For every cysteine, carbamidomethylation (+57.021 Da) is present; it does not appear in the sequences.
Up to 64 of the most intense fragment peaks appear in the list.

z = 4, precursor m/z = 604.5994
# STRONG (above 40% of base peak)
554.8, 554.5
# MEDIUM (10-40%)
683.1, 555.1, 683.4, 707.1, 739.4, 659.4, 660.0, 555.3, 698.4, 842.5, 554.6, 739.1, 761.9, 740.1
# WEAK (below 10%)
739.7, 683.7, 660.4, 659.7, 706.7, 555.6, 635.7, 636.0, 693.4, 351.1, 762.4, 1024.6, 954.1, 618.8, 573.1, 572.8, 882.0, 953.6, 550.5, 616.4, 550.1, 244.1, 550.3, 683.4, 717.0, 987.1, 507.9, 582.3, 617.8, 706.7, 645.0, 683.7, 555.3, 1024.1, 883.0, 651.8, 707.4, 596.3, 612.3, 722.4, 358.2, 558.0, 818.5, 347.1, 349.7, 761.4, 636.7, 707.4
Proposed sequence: EAPAAAAAQIHKIRITLSSKNPK
Estimated confidence: 99%
Not ruled out: none
Modified residues: none | Formula: C106H183N33O31 | Theoretical neutral mass: 2414.3758 Da | Precursor mass error: -3.0 ppm
Marked peaks:
mz,ion
244.1,y2
351.1,b4-H2O
358.2,y3
582.3,b7
659.4,y18+++
683.1,y19+++
707.1,y20+++
739.4,y21+++
761.9,y13++
882.0,y15++
1024.1,y19++

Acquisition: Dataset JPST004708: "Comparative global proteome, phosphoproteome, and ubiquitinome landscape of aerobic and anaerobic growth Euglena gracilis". The sample was obtained from Euglena gracilis. Experimental condition: strain: NIES-48; material: cells; treatment: aerobic; medium: nitrogen-free modified Cramer-Myers medium pH 3.5; extract: K-epsilon-GG ubiquitin remnant peptide enrichment; method: timsTOF HT, 60 min gradient, DDA. The sample was digested using trypsin. Low-resolution MS/MS; allow 0.5 m/z on fragment masses.